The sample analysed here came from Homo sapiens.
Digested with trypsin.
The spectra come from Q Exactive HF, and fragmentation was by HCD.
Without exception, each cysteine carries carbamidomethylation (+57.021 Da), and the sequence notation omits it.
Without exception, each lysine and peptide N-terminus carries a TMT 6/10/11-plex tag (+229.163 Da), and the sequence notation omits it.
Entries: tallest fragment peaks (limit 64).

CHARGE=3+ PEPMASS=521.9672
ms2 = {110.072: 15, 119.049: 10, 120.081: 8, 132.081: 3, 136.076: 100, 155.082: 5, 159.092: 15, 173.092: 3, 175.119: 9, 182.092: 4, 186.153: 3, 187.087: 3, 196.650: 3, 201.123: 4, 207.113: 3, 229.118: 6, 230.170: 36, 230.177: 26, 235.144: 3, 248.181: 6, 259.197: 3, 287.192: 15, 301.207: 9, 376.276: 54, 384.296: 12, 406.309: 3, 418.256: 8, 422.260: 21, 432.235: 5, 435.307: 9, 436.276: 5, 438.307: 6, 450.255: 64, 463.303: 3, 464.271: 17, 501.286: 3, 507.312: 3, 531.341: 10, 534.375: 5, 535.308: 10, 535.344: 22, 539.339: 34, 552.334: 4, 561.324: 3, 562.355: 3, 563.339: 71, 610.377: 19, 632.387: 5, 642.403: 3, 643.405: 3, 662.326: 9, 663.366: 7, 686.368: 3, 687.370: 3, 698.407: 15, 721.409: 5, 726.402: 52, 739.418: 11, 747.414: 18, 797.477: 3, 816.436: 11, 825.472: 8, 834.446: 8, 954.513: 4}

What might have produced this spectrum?
GYIYVEAYK
ID confidence: firm, 99%
Other contenders: nothing close

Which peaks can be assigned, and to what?
136.076 (immonium Y), 201.123 (int. VE-CO), 229.118 (int. VE), 230.170 (tag ion), 259.197 (a1), 287.192 (b1), 376.276 (y1), 422.260 (a2), 450.255 (b2), 535.344 (a3), 539.339 (y2), 563.339 (b3), 610.377 (y3), 698.407 (a4), 721.409 (y4-H2O), 726.402 (b4), 739.418 (y4), 797.477 (a5), 825.472 (b5), 954.513 (b6)

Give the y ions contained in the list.
y1, y2, y3 and y4.

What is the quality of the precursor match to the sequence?
The error is +3.0 ppm, given a calculated m/z of 521.9656.

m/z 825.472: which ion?
The annotation at m/z 825.472 is b5, which stands for the first 5 residues (GYIYV), charge 1+.